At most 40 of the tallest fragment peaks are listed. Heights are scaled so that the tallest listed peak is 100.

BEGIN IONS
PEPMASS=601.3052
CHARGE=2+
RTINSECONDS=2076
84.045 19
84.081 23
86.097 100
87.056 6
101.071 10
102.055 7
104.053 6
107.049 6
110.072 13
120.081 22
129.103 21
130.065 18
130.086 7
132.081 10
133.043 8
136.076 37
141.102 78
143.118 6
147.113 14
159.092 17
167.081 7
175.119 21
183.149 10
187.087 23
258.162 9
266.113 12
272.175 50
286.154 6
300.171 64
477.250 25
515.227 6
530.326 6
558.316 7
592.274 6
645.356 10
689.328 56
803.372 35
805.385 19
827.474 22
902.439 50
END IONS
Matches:
  LWVNPDC[Carbamidomethyl]GLK [99%]
Modified residues: carbamidomethylation on C7
Chemical formula: C54H84N14O15S
Monoisotopic mass: 1200.5961 Da
Precursor mass error: -0.2 ppm
Explained intensity: 57%
Cleavages seen: 6 of 9
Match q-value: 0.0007
Neutral mass: 1200.596 Da
Fragment ions: Imm-K-NH3 at 84.081, Imm-L/I at 86.097, Imm-N at 87.056, y1-H2O at 129.103, y1-NH3 at 130.086, Imm-C(cam) at 133.043, y1 at 147.113, Imm-W at 159.092, int WV-CO at 258.162, a2 at 272.175, int WV at 286.154, b2 at 300.171, y4 at 477.250, y5 at 592.274, y6 at 689.328, y7 at 803.372, y8 at 902.439

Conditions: Enzyme used for proteolysis: trypsin. The experiment used HCD for fragmentation.